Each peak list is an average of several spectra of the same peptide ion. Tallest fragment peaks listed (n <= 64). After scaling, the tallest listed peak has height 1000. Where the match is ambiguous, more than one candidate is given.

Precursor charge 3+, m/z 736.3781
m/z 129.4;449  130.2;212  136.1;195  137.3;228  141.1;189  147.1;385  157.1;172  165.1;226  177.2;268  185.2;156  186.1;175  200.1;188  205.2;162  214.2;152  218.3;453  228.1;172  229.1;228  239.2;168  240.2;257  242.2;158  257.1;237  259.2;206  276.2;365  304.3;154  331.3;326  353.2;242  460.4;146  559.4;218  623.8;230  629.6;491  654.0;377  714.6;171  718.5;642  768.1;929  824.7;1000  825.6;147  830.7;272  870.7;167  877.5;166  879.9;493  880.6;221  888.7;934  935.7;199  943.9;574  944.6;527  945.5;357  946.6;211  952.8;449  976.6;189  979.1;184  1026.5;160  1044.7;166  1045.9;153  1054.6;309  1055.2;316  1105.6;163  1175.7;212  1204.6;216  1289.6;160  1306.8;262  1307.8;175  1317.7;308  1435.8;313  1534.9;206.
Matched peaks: y1+ 147.1; b2+ 157.1; y2+ 218.3; a3+ 276.2; b3+ 304.3; y3+ 331.3; y4+ 460.4; y5+ 559.4; y11++ 654.0; y12++ 718.5; y13++ 768.1; y14++ 824.7; y7+ 830.7; y15++ 888.7; y16++ 952.8; y17++ 1026.5; y9+ 1044.7; y18++ 1054.6; y10+ 1175.7; y11+ 1306.8; y11+ isotope 1307.8; y12+ 1435.8; y13+ 1534.9
Proposed peptide: VGFQQLVEMMVDRDVELAK
Estimated confidence: 99%
Mods: none | Formula: C96H159N25O30S2 | Explained intensity: 47% | Backbone bonds with an ion: 16 of 18

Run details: The biological source of the sample is Zea mays. Peptide fragmentation: HCD. Fragment m/z values are accurate only to about 0.5.